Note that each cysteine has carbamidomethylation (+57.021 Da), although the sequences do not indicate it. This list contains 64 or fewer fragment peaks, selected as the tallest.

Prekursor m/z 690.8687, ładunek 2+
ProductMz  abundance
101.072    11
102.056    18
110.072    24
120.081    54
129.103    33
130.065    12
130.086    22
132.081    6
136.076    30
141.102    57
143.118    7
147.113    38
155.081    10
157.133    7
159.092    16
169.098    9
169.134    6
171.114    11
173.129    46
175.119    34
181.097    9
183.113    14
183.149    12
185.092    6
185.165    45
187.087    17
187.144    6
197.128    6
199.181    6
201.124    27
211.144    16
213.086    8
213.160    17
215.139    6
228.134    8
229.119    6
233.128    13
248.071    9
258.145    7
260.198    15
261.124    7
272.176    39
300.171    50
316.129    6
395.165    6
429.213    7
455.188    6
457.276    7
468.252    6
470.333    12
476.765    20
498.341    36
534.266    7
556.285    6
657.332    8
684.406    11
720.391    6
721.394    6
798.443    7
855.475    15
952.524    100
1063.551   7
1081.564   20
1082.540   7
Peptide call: LWEPGNGEPLIR
Est. probability: 99%
Competing matches: none close
Formula: C63H97N17O18; Calculated mass: 1379.7197 Da; Precursor error: +2.2 ppm; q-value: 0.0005; Protein: Striatin N-terminal domain-containing protein (cash-1, A0A486WY88); Taxon: Caenorhabditis elegans
Peak labels: 102.06 -> immonium E | 159.09 -> immonium W | 175.12 -> y1 | 272.18 -> a2 | 300.17 -> b2 | 429.21 -> b3 | 455.19 -> PGNGE internal | 468.25 -> y9-17^2 | 476.77 -> y9^2 | 498.34 -> y4 | 684.41 -> y6 | 798.44 -> y7 | 855.48 -> y8 | 952.52 -> y9 | 1063.55 -> y10-18 | 1081.56 -> y10

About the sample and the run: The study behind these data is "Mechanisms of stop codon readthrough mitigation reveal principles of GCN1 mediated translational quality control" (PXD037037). The study covers Caenorhabditis elegans and Homo sapiens. Digestion was done with trypsin. Tandem mass spectra were obtained on Q Exactive HF by means of HCD fragmentation.